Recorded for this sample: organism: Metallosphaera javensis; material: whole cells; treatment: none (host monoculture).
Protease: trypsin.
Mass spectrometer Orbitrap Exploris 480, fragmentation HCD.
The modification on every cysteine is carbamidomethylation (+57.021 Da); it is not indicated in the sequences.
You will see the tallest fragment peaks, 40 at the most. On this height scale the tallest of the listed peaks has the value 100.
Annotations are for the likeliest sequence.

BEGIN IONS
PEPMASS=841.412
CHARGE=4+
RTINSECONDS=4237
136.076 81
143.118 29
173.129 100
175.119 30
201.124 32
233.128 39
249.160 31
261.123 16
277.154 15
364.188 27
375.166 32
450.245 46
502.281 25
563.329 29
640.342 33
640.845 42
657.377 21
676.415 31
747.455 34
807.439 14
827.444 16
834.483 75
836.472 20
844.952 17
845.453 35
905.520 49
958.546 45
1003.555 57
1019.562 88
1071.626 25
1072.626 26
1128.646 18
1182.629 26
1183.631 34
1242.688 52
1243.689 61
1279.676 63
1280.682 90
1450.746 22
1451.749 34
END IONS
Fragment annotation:
y_6	807.439
y_8	1003.555
y_8++	502.281
b_2	201.124
b_3	364.188
a_2	173.129
Imm-Y	136.076
Sequences that fit:
1) SIYLVDEAPHPLLSDGFDNM[+15.9949]EPVFLKEDK[+27.9949] (very low, 20%)
2) SIYLVDEAPHPLLSDGFDNM[+15.9949]EPVFLK[+27.9949]EDK (very low, 15%)
These differ only in where the modification sits.
Measured neutral mass: 3361.619 Da